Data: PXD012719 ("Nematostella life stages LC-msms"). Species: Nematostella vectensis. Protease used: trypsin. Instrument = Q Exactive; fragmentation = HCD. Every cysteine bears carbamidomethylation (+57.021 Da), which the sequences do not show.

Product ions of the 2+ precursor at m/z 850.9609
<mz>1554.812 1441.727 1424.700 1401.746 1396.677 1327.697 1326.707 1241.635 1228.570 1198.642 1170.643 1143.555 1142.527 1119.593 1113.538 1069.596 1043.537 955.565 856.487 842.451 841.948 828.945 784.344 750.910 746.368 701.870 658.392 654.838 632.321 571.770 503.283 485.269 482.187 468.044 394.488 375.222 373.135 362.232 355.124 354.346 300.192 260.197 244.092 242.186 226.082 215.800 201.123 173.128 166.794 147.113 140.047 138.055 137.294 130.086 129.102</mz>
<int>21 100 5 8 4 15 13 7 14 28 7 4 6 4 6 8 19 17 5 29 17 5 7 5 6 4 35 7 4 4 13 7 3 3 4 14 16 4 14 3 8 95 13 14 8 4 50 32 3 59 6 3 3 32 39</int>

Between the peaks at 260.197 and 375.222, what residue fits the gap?
Gap of 115.025 observed, consistent with residue mass 115.027 for aspartate (D).

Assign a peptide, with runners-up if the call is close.
SLVTTRPTVNEQDLK
Match confidence: 99%
Runners-up: -

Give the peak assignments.
129.10: y1-H2O | 130.09: y1-NH3 | 147.11: y1 | 173.13: a2 | 201.12: b2 | 226.08: internal NE-H2O | 242.19: y2-H2O | 244.09: internal NE | 260.20: y2 | 300.19: b3 | 355.12: internal EQD-H2O | 373.14: internal EQD | 375.22: y3 | 485.27: y4-H2O | 503.28: y4 | 632.32: y5 | 658.39: b6 | 746.37: y6 | 750.91: y13++ | 842.45: prec-NH3++ | 856.49: b8 | 955.57: b9 | 1043.54: y9 | 1069.60: b10 | 1170.64: a11 | 1198.64: b11 | 1326.71: b12 | 1424.70: b13-NH3 | 1441.73: b13 | 1554.81: b14